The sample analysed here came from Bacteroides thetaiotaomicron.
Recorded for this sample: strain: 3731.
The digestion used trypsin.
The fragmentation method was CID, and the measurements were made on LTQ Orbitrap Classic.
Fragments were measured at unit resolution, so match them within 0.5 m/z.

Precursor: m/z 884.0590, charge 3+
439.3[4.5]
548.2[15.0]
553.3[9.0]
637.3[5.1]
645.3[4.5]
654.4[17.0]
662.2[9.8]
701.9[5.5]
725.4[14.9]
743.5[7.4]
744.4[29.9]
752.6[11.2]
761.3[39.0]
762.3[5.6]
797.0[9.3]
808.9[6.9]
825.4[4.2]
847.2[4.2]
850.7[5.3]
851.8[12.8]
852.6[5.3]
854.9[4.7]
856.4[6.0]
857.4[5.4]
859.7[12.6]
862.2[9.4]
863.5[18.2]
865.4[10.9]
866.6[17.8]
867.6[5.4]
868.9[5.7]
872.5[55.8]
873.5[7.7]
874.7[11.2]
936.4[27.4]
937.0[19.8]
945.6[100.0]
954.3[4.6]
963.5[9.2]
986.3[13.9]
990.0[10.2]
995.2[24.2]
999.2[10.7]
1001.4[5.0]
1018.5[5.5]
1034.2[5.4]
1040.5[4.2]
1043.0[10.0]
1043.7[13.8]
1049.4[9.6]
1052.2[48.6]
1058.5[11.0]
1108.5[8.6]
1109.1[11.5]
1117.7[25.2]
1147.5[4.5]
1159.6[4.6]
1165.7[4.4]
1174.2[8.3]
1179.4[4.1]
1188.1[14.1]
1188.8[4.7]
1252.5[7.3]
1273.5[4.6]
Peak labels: y3 at 439.3 | y4 at 553.3 | y5 at 654.4 | y6 at 725.4 | y7 at 872.5 | y8 at 1001.4 | y9 at 1058.5 | y10 at 1159.6 | y11 at 1273.5 | y12 2+ at 701.9 | y13 2+ at 752.6 | y14 2+ at 808.9 | y15 2+ at 859.7 | y17 2+ at 945.6 | y18 2+ at 995.2 | y19 2+ at 1052.2 | y20 2+ at 1117.7 | y21 2+ at 1174.2 | b5 at 548.2 | b6 at 662.2 | b7 at 761.3 | b11 at 1147.5 | b15 2+ at 797.0 | b16 2+ at 825.4 | b18 2+ at 963.5 | b19 2+ at 999.2 | b20 2+ at 1049.4 | b22 2+ at 1188.1 | b23 2+ at 1252.5 | y17-H2O 2+ at 936.4 | y19-H2O 2+ at 1043.0 | y20-H2O 2+ at 1108.5 | b6-NH3 at 645.3 | b7-NH3 at 744.4 | b19-H2O 2+ at 990.0 | b7 M+1 at 762.3 | y7 M+1 at 873.5
Call: GDMLMNVDGTLTENTGEFATNYEK
Confidence in the match: high
Alternatives: none
Molecular formula: C111H172N28O43S2
Error: -0.9 ppm
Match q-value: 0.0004
Source protein: Na(+)-translocating NADH-quinone reductase subunit C (nqrC, A0A6I0QNP5)
Location: 71-94
Protein's organism: Bacteroides thetaiotaomicron